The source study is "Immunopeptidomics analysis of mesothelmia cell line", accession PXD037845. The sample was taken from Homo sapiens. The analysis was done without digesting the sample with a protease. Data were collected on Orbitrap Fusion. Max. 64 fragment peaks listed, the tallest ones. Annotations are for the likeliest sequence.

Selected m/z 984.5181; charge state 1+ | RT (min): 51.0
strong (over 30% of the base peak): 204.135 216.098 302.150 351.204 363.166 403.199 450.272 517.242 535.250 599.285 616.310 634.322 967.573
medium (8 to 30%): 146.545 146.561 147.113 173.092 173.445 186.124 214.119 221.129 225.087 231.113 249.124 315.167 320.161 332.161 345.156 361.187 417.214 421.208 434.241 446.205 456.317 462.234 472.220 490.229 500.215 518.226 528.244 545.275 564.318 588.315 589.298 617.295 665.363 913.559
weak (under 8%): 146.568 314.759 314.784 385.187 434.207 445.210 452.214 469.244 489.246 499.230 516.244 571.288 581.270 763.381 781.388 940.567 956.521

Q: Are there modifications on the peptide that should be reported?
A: No, none.

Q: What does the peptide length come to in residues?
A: 9 residues long.

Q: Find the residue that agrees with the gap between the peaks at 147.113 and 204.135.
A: Difference 57.022, in line with glycine (G) (residue mass 57.021).

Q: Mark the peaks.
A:
147.11  y1 +K
204.14  y2 +G
351.20  y3 +F
450.27  y4 +V
564.32  y5 +N
665.36  y6 +T
173.09  b2 +AT
320.16  b3 +F
421.21  b4 +T
535.25  b5 +N
634.32  b6 +V
781.39  b7 +F
186.12  y2-18
403.20  b4-18
517.24  b5-18
518.23  b5-17
616.31  b6-18
617.30  b6-17
763.38  b7-18
214.12  internal NV
216.10  internal TN
221.13  internal TF-28
231.11  internal TF-18
249.12  internal TF
315.17  internal TNV
345.16  internal FTN-18
361.19  internal NVF
363.17  internal FTN
462.23  internal FTNV

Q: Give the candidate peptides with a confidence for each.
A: ATFTNVFGK 99%